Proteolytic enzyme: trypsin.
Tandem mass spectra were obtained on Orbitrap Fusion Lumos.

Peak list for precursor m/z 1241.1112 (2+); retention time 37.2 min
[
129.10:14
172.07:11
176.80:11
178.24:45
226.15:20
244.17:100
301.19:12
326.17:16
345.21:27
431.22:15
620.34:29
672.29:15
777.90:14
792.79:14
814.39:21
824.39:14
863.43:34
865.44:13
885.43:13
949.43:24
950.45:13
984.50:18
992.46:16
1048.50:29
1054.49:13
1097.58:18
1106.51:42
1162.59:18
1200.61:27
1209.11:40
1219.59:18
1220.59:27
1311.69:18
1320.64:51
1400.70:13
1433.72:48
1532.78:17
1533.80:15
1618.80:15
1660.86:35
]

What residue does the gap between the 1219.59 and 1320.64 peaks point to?
A difference of 101.05 is observed; it matches threonine (T), residue mass 101.05.

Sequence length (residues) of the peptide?
Number of residues: 24.

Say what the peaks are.
244.17: y2 +PK; 345.21: y3 +T; 620.34: y6 +GFA; 863.43: y9 +GGE; 992.46: y10 +E; 1106.51: y11 +N; 1219.59: y12 +L; 1320.64: y13 +T; 1433.72: y14 +I; 1532.78: y15 +V; 1660.86: y17 +GA; 431.22: b4; 949.43: b9; 1048.50: b10 +V; 1618.80: b15; 129.10: y1-H2O; 226.15: y2-H2O; 326.17: b3-H2O; 814.39: b8-CH4SO; 885.43: b9-CH4SO; 984.50: b10-CH4SO; 1097.58: b11-CH4SO; 1209.11: p-CH4SO++

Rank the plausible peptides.
ITESM[Oxidation]DKGAVITLNEGGEGFATPK, probability 99%

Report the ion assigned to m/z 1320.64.
The peak at m/z 1320.64 comes from y13, that is, the last 13 residues (TLNEGGEGFATPK), charge 1+.

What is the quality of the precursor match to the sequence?
The m/z calculates to 1241.1125, so the error is -1.1 ppm.